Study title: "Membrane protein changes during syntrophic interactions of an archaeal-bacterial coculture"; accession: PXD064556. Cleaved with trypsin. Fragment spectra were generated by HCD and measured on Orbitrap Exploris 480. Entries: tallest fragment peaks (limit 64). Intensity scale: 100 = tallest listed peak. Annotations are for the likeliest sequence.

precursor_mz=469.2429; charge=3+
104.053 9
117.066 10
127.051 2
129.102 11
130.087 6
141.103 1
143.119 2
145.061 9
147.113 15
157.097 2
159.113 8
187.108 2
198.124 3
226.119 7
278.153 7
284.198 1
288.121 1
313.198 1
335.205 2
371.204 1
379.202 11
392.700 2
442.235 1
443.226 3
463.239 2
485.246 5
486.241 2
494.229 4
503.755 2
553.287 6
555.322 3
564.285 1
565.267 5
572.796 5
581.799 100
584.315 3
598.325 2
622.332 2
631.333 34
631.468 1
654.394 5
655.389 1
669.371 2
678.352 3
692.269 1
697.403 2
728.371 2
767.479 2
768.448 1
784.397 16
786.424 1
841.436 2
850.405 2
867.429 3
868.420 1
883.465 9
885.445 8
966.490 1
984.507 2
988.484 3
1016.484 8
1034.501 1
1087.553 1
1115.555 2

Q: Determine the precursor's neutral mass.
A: The neutral mass is 1404.707 Da, from (m/z − 1.00728) × 3.

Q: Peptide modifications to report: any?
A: Modifications to report: none.

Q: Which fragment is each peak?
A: y1+ (147.113) | y2+ (278.153) | y3+ (379.202) | y4+ (494.229) | y5+ (565.267) | y6+ (678.352) | y8+ (850.405) | y9++ (503.755) | y10++ (553.287) | y11++ (581.799) | y12++ (631.333) | b2+ (145.061) | b8+ (728.371) | y1-H2O+ (129.102) | y1-NH3+ (130.087) | y9-H2O+ (988.484) | y10-H2O+ (1087.553) | y11-H2O++ (572.796) | y12-H2O++ (622.332) | b2-H2O+ (127.051) | b3-H2O+ (226.119) | a2+ (117.066) | precursor-H2O+++ (463.239) | internal VG (157.097) | internal SV-CO (159.113) | internal SV (187.108) | internal ADT (288.121) | internal GVR (313.198) | M immonium (104.053)

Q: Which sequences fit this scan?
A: GSVGVRGDIADTMK
ID confidence: very strong
Another precursor seems to contribute: GLIVAIHSK, 2+, precursor 469.30. Ions: b3+ (284.198) | y3+ (371.204) | y5+ (555.322) | y6+ (654.394) | y7+ (767.479)